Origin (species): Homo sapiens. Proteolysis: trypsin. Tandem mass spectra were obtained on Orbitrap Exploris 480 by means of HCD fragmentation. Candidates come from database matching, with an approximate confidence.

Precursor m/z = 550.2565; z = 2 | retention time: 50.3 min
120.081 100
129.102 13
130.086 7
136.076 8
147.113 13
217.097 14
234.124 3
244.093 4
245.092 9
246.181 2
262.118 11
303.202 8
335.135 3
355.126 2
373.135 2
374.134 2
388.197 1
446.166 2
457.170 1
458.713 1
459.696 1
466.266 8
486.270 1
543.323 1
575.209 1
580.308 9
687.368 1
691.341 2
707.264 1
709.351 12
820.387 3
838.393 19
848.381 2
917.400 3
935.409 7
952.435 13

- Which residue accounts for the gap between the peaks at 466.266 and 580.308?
  A residue mass of 114.043, that of asparagine (N), matches the observed gap of 114.042.

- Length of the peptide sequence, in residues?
  9 residues.

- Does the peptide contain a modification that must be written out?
  No, nothing to report.

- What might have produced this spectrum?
  FNEENYGVK
Estimated probability: 0.99
Alternatives: none

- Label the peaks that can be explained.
  120.081,immonium F
838.393,y7
129.102,y1-H2O
147.113,y1
952.435,y8
709.351,y6
262.118,b2
245.092,b2-NH3
580.308,y5
136.076,immonium Y
303.202,y3
466.266,y4
935.409,y8-NH3
130.086,y1-NH3
244.093,internal-NE
335.135,internal-NYG
820.387,y7-H2O
234.124,a2
374.134,b3-NH3
373.135,internal-NEE
355.126,internal-NEE-H2O
246.181,y2
691.341,y6-H2O